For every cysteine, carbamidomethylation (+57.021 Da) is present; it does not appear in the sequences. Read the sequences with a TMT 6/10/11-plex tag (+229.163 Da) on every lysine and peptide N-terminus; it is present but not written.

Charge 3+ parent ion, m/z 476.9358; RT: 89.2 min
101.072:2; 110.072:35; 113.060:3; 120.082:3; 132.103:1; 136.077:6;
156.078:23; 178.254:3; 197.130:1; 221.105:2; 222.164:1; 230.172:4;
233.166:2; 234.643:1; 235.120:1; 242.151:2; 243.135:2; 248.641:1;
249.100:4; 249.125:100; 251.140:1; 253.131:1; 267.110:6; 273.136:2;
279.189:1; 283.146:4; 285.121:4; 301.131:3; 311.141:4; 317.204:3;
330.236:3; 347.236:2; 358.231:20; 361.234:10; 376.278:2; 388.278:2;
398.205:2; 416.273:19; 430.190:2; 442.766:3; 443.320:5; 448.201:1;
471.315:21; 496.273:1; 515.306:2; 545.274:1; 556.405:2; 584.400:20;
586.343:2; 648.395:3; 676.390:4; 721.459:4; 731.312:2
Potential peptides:
  QIIHYFIEH: 99%
Modified residues: only the fixed ones
Bonds covered: 8 of 8
Protein: DNA gyrase subunit A (gyrA, B8FXX1)
Precursor neutral mass: 1427.786 Da
Stretches of unproven order: none
Fragment ions:
156.078 → y1 +H
285.121 → y2 +E
398.205 → y3 +I
545.274 → y4 +F
358.231 → b1 +Q
471.315 → b2 +I
584.400 → b3 +I
721.459 → b4 +H
361.234 → b4^2
442.766 → b5^2 +Y
267.110 → y2-H2O
330.236 → a1
443.320 → a2
556.405 → a3
243.135 → int IE
273.136 → int HY-CO
283.146 → int YF-CO
301.131 → int HY
311.141 → int YF
448.201 → int HYF
101.072 → Imm-Q
110.072 → Imm-H
120.082 → Imm-F
136.077 → Imm-Y
230.172 → intact tag

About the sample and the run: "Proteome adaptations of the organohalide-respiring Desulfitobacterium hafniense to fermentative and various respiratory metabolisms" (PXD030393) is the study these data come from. Sample organism: Desulfitobacterium hafniense DCB-2. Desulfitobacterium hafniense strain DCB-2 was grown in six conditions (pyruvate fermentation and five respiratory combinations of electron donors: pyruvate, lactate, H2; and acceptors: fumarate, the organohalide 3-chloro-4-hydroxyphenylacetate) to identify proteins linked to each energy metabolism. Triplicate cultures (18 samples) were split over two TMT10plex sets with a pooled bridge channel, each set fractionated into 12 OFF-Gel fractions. Sample details: strain: DCB-2; material: cells; extract: OFF-Gel peptide fraction; fraction: 08. The proteins underwent trypsin digestion. Measured on Orbitrap Fusion Lumos (HCD).